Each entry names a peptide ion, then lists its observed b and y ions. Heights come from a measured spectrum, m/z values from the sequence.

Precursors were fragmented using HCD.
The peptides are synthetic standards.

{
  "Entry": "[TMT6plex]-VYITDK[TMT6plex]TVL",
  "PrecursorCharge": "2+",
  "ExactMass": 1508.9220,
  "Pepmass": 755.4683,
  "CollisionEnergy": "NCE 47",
  "ms2": [[231.170, 16, "y2"], [329.239, 100, "b1"], [492.302, 66, "b2"], [589.863, 2, "b6++"], [605.386, 17, "b3"], [689.476, 12, "y4"], [706.434, 4, "b4"], [804.503, 3, "y5"], [821.461, 16, "b5"], [905.551, 4, "y6"], [1018.635, 1, "y7"], [1181.698, 1, "y8"]]
}

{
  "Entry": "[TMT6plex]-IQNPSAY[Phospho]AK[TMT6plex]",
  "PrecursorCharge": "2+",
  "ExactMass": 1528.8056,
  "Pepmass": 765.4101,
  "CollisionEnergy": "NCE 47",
  "ms2": [[343.254, 100, "b1"], [376.276, 50, "y1"], [447.313, 33, "y2"], [471.313, 74, "b2"], [473.236, 1, "y6++"], [585.356, 37, "b3"], [682.409, 5, "b4"], [690.343, 9, "y3"], [761.380, 8, "y4"], [769.441, 9, "b5"], [840.478, 5, "b6"], [848.412, 5, "y5"], [945.464, 9, "y6"]]
}

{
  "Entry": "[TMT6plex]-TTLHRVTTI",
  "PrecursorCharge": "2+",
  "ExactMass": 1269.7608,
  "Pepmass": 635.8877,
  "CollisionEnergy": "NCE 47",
  "ms2": [[132.102, 3, "y1"], [233.150, 10, "y2"], [331.218, 27, "b1"], [341.708, 17, "b4++"], [419.758, 13, "b5++"], [420.259, 6, "y7++"], [432.266, 66, "b2"], [433.266, 11, "y4"], [545.350, 100, "b3"], [570.340, 5, "b8++"], [589.367, 10, "y5"], [682.409, 30, "b4"], [726.426, 12, "y6"], [839.510, 9, "y7"], [940.557, 8, "y8"]]
}

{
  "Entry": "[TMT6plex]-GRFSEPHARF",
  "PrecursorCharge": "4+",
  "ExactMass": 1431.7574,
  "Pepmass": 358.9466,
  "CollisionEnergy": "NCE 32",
  "ms2": [[166.086, 4, "y1"], [222.150, 16, "b2++"], [265.645, 34, "y4++"], [287.192, 3, "b1"], [295.684, 6, "b3++"], [314.172, 21, "y5++"], [322.187, 13, "y2"], [339.200, 36, "b4++"], [347.521, 1, "b7+++"], [393.224, 100, "y3"], [403.722, 75, "b5++"], [452.248, 35, "b6++"], [520.777, 3, "b7++"], [530.283, 72, "y4"], [556.296, 1, "b8++"], [627.336, 10, "y5"], [677.393, 3, "b4"], [806.436, 2, "b5"]]
}

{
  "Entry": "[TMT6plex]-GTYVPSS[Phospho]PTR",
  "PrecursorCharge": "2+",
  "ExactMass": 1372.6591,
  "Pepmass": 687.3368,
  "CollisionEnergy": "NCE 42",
  "ms2": [[175.119, 49, "y1"], [276.167, 3, "y2"], [287.192, 14, "b1"], [373.219, 57, "y3"], [388.239, 31, "b2"], [551.303, 100, "b3"], [650.371, 96, "b4"], [747.424, 2, "b5"], [834.456, 2, "b6"]]
}

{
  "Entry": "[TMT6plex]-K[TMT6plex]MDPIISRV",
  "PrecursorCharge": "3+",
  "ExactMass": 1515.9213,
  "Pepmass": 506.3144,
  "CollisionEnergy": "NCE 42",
  "ms2": [[274.187, 1, "y2"], [294.218, 7, "b1++"], [359.738, 5, "b2++"], [361.219, 3, "y3"], [417.251, 100, "b3++"], [465.778, 12, "b4++"], [474.303, 4, "y4"], [522.320, 15, "b5++"], [578.862, 3, "b6++"], [587.388, 3, "y5"], [622.378, 3, "b7++"], [684.440, 40, "y6"], [799.467, 1, "y7"], [833.496, 1, "b3"]]
}

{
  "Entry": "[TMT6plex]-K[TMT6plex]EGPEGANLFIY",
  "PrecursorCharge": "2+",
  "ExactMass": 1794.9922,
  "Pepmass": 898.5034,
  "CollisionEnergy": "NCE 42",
  "ms2": [[182.081, 2, "y1"], [295.165, 2, "y2"], [528.808, 33, "b6++"], [555.318, 1, "y4"], [564.327, 36, "b7++"], [587.428, 7, "b1"], [621.348, 100, "b8++"], [677.890, 9, "b9++"], [716.471, 5, "b2"], [773.492, 3, "b3"], [999.588, 3, "b5"], [1056.609, 3, "b6"], [1127.646, 3, "b7"], [1241.689, 8, "b8"]]
}

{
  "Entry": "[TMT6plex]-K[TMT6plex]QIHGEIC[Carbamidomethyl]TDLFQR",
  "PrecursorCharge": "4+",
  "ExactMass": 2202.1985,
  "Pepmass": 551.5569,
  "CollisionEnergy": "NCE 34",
  "ms2": [[175.119, 8, "y1"], [225.627, 1, "y3++"], [282.169, 1, "y4++"], [303.178, 8, "y2"], [322.548, 15, "b4+++"], [341.555, 22, "b5+++"], [358.247, 6, "b2++"], [384.569, 99, "b6+++"], [414.789, 19, "b3++"], [422.264, 24, "b7+++"], [450.246, 28, "y3"], [470.221, 3, "y7++"], [475.608, 7, "b8+++"], [483.318, 27, "b4++"], [511.829, 14, "b5++"], [547.633, 11, "b10+++"], [563.330, 29, "y4"], [576.351, 100, "b6++"], [632.893, 27, "b7++"], [678.357, 19, "y5"], [712.908, 4, "b8++"], [779.405, 21, "y6"], [820.945, 9, "b10++"], [828.571, 1, "b3"], [939.435, 13, "y7"], [1052.519, 2, "y8"]]
}

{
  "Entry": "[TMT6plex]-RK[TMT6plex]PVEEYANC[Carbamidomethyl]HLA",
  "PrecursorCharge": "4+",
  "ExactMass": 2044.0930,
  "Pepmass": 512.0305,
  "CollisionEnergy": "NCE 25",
  "ms2": [[203.139, 26, "y2"], [340.198, 6, "y3"], [343.158, 4, "y6++"], [356.903, 12, "b5+++"], [372.268, 3, "b2++"], [399.917, 15, "b6+++"], [477.950, 15, "b8+++"], [515.964, 35, "b9+++"], [569.308, 100, "b10+++"], [599.371, 5, "b6++"], [614.271, 8, "y5"], [614.994, 76, "b11+++"], [680.903, 6, "b7++"], [685.309, 7, "y6"], [716.422, 4, "b8++"], [773.443, 8, "b9++"], [848.372, 3, "y7"], [853.458, 18, "b10++"]]
}